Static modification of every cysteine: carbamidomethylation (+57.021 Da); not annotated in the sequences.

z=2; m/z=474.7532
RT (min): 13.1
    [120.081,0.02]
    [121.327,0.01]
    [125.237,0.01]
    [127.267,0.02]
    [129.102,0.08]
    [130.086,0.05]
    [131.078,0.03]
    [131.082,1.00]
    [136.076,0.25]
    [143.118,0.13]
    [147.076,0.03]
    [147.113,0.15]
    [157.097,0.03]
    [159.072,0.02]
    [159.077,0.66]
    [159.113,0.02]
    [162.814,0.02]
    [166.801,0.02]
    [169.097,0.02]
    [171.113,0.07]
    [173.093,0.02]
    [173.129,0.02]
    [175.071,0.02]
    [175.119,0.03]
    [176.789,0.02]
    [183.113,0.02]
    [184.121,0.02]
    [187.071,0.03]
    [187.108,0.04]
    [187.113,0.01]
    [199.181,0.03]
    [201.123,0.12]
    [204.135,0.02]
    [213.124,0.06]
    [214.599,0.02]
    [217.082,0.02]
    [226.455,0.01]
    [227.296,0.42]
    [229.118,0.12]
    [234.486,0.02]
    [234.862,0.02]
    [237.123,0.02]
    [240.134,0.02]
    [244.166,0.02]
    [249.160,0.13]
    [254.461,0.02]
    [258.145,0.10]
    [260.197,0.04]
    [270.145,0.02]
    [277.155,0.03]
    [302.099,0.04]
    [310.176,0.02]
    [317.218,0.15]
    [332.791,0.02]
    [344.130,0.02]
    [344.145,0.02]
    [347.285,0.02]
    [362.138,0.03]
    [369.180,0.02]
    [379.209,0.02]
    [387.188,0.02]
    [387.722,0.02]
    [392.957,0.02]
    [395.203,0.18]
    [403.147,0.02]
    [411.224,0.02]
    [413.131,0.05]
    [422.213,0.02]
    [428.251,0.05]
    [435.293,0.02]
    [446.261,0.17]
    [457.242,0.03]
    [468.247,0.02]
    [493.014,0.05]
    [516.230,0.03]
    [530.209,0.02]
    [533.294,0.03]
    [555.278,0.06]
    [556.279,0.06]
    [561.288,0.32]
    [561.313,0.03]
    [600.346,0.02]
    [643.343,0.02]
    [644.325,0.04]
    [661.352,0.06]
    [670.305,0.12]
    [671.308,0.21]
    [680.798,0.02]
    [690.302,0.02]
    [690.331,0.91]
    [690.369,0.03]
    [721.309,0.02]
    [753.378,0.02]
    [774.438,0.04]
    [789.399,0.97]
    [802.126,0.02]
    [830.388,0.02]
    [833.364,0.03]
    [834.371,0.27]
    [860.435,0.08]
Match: SSLQESGLK 0.70; or SSLQSEGLK 0.15
Observed mass: 947.492 Da
Ions assigned for the first candidate: 129.102 [y1-H2O]; 130.086 [y1-NH3]; 147.076 [a2]; 147.113 [y1]; 175.071 [b2]; 258.145 [y5-H2O^2]; 260.197 [y2]; 270.145 [b3-H2O]; 317.218 [y3]; 379.209 [y7-NH3^2]; 387.722 [y7^2]; 533.294 [y5]; 643.343 [y6-H2O]; 644.325 [y6-NH3]; 661.352 [y6]; 774.438 [y7]

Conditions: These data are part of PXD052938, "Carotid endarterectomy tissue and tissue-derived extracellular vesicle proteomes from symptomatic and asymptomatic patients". Species: Homo sapiens. Digestion of the proteins employed trypsin. Which instrument and fragmentation? Orbitrap Exploris 480 and HCD.